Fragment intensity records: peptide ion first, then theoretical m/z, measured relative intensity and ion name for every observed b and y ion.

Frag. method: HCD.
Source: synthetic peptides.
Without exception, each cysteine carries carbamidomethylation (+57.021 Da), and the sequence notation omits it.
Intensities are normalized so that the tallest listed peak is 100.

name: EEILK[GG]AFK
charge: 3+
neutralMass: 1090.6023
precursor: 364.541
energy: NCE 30
peaks:
- [365.218, 100.0, "y3"]
- [147.113, 79.0, "y1"]
- [294.181, 53.0, "y2"]
- [607.356, 26.0, "y4"]
- [259.092, 18.0, "b2"]
- [720.440, 14.0, "y5"]
- [360.724, 9.0, "y5^2+"]
- [304.182, 7.0, "y4^2+"]
- [417.266, 6.0, "y6^2+"]
- [485.261, 6.0, "b4"]
- [372.177, 4.0, "b3"]
- [183.113, 2.0, "y3^2+"]

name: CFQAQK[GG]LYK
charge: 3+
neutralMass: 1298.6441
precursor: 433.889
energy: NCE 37
peaks:
- [147.113, 100.0, "y1"]
- [310.176, 100.0, "y2"]
- [436.165, 78.0, "b3"]
- [308.106, 52.0, "b2"]
- [423.260, 43.0, "y3"]
- [507.202, 25.0, "b4"]
- [665.398, 18.0, "y4"]
- [635.261, 9.0, "b5"]
- [864.494, 5.0, "y6"]

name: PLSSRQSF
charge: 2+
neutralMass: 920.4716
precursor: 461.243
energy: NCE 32
peaks:
- [711.342, 100.0, "y6"]
- [824.426, 64.0, "y7"]
- [166.086, 16.0, "y1"]
- [211.144, 13.0, "b2"]
- [624.310, 9.0, "y5"]
- [537.278, 4.0, "y4"]
- [253.118, 3.0, "y2"]
- [378.704, 3.0, "b7^2+"]

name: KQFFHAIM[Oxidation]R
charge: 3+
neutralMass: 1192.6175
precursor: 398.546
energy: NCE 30
peaks:
- [506.276, 100.0, "y4"]
- [322.171, 91.1, "y5^2+"]
- [435.238, 37.8, "y3"]
- [175.119, 33.3, "y1"]
- [643.334, 33.3, "y5"]
- [551.298, 31.1, "b4"]
- [344.682, 26.7, "b5^2+"]
- [395.705, 20.0, "y6^2+"]
- [469.239, 15.6, "y7^2+"]
- [790.403, 15.6, "y6"]
- [404.229, 11.1, "b3"]
- [533.269, 11.1, "y8^2+"]
- [380.200, 8.9, "b6^2+"]
- [688.357, 8.9, "b5"]

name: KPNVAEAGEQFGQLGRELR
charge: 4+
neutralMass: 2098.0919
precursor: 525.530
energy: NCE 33
peaks:
- [538.304, 100.0, "y9^2+"]
- [602.333, 90.0, "y10^2+"]
- [464.770, 64.0, "y8^2+"]
- [695.365, 48.0, "y12^2+"]
- [639.346, 44.0, "b6"]
- [767.405, 24.0, "b8"]
- [710.383, 23.0, "b7"]
- [510.303, 22.0, "b5"]
- [730.884, 22.0, "y13^2+"]
- [288.203, 20.0, "y2"]
- [666.855, 16.0, "y11^2+"]
- [175.119, 15.0, "y1"]
- [439.266, 15.0, "b4"]
- [896.447, 12.0, "b9"]
- [448.727, 8.0, "b9^2+"]
- [372.230, 7.0, "y6^2+"]
- [340.198, 6.0, "b3"]
- [315.688, 5.0, "y5^2+"]
- [436.259, 5.0, "y7^2+"]
- [320.177, 4.0, "b6^2+"]
- [359.205, 4.0, "y9^3+"]
- [830.924, 4.0, "y15^2+"]
- [355.695, 3.0, "b7^2+"]
- [417.246, 3.0, "y3"]
- [795.405, 3.0, "y14^2+"]
- [1024.506, 3.0, "b10"]

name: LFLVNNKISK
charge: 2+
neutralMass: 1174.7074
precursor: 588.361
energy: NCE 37
peaks:
- [234.145, 100.0, "y2"]
- [261.160, 69.0, "b2"]
- [147.113, 37.0, "y1"]
- [374.244, 33.0, "b3"]
- [829.493, 32.0, "b7"]
- [701.398, 31.0, "b6"]
- [347.229, 25.0, "y3"]
- [473.312, 8.0, "b4"]
- [942.577, 7.0, "b8"]
- [587.355, 5.0, "b5"]
- [415.250, 3.0, "b7^2+"]
- [1029.609, 3.0, "b9"]
- [515.308, 2.0, "b9^2+"]
- [802.478, 1.0, "y7"]

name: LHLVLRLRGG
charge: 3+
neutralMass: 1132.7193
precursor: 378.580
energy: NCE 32
peaks:
- [442.295, 100.0, "y8^2+"]
- [510.825, 43.0, "y9^2+"]
- [251.150, 21.0, "b2"]
- [385.753, 18.0, "y7^2+"]
- [402.246, 5.0, "y4"]
- [336.219, 2.0, "y6^2+"]
- [364.234, 2.0, "b3"]
- [289.162, 1.0, "y3"]
- [770.500, 1.0, "y7"]

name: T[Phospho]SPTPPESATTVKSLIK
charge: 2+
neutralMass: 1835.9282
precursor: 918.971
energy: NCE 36
peaks:
- [685.898, 100.0, "y13^2+"]
- [1370.789, 36.0, "y13"]
- [637.372, 21.0, "y12^2+"]
- [1273.736, 20.0, "y12"]
- [1471.837, 13.0, "y14"]
- [1047.641, 11.0, "y10"]
- [147.113, 9.0, "y1"]
- [588.408, 9.0, "y5"]
- [260.197, 8.0, "y2"]
- [460.313, 8.0, "y4"]
- [1176.683, 7.0, "y11"]
- [889.572, 5.0, "y8"]
- [960.609, 5.0, "y9"]
- [373.281, 3.0, "y3"]
- [588.845, 3.0, "y11^2+"]
- [687.476, 3.0, "y6"]
- [788.524, 3.0, "y7"]
- [1568.889, 2.0, "y15"]

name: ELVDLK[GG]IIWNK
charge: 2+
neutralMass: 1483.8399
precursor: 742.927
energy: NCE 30
peaks:
- [447.235, 100.0, "y3"]
- [1143.652, 95.0, "y8"]
- [243.134, 83.0, "b2"]
- [915.541, 66.0, "y6"]
- [560.319, 65.0, "y4"]
- [673.403, 59.0, "y5"]
- [261.156, 56.0, "y2"]
- [1242.720, 42.0, "y9"]
- [621.864, 35.0, "y9^2+"]
- [1028.625, 34.0, "y7"]
- [457.229, 18.0, "b4"]
- [147.113, 17.0, "y1"]
- [514.816, 17.0, "y7^2+"]
- [570.313, 17.0, "b5"]
- [925.535, 13.0, "b7"]
- [572.330, 12.0, "y8^2+"]
- [1038.619, 12.0, "b8"]
- [342.202, 11.0, "b3"]
- [812.451, 10.0, "b6"]
- [458.274, 5.0, "y6^2+"]
- [678.406, 5.0, "y10^2+"]
- [1224.699, 4.0, "b9"]
- [612.853, 3.0, "b9^2+"]

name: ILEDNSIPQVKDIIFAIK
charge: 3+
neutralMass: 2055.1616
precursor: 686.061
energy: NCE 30
peaks:
- [636.390, 100.0, "y11^2+"]
- [1271.772, 72.0, "y11"]
- [227.175, 39.0, "b2"]
- [947.592, 20.0, "y8"]
- [915.504, 18.0, "y16^2+"]
- [1046.661, 14.0, "y9"]
- [672.320, 13.0, "b6"]
- [785.404, 9.0, "b7"]
- [692.932, 8.0, "y12^2+"]
- [147.113, 7.0, "y1"]
- [972.046, 7.0, "y17^2+"]
- [850.983, 6.0, "y15^2+"]
- [356.218, 4.0, "b3"]
- [793.469, 4.0, "y14^2+"]
- [1174.719, 4.0, "y10"]
- [471.245, 3.0, "b4"]
- [736.448, 3.0, "y13^2+"]
- [296.197, 2.0, "y5^2+"]
- [474.300, 2.0, "y8^2+"]
- [523.834, 2.0, "y9^2+"]
- [587.863, 2.0, "y10^2+"]
- [1010.515, 2.0, "b9"]
- [585.288, 1.0, "b5"]

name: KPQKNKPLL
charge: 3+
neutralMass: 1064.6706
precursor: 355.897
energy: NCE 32
peaks:
- [132.102, 100.0, "y1"]
- [342.239, 74.6, "y3"]
- [469.295, 57.2, "y8^2+"]
- [354.214, 44.5, "b3"]
- [596.352, 38.1, "b5"]
- [712.472, 36.5, "y6"]
- [226.155, 31.7, "b2"]
- [470.334, 30.2, "y4"]
- [245.186, 25.4, "y2"]
- [584.377, 20.6, "y5"]
- [724.446, 11.1, "b6"]
- [840.530, 7.9, "y7"]
- [362.727, 6.4, "b6^2+"]

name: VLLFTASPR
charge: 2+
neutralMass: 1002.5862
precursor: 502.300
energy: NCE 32
peaks:
- [791.441, 100.0, "y7"]
- [678.357, 96.0, "y6"]
- [213.160, 87.0, "b2"]
- [531.289, 69.0, "y5"]
- [430.241, 20.0, "y4"]
- [326.244, 15.0, "b3"]
- [904.525, 9.0, "y8"]
- [359.204, 8.0, "y3"]
- [272.172, 5.0, "y2"]
- [175.119, 2.0, "y1"]
- [339.682, 2.0, "y6^2+"]

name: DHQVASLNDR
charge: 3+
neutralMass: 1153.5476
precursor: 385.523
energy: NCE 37
peaks:
- [253.093, 100.0, "b2"]
- [381.152, 99.0, "b3"]
- [175.119, 60.0, "y1"]
- [404.189, 54.0, "y3"]
- [604.305, 32.0, "y5"]
- [480.220, 27.0, "b4"]
- [517.273, 17.0, "y4"]
- [290.146, 11.0, "y2"]
- [551.257, 6.0, "b5"]
- [675.342, 3.0, "y6"]
- [638.289, 1.0, "b6"]

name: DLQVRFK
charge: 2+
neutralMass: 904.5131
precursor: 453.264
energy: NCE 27
peaks:
- [677.409, 100.0, "y5"]
- [549.351, 63.0, "y4"]
- [395.750, 45.0, "y6^2+"]
- [339.208, 27.0, "y5^2+"]
- [229.118, 25.0, "b2"]
- [450.282, 23.0, "y3"]
- [357.177, 12.0, "b3"]
- [612.346, 9.0, "b5"]
- [147.113, 6.0, "y1"]
- [294.181, 6.0, "y2"]
- [759.415, 5.0, "b6"]
- [306.677, 1.0, "b5^2+"]
- [456.245, 1.0, "b4"]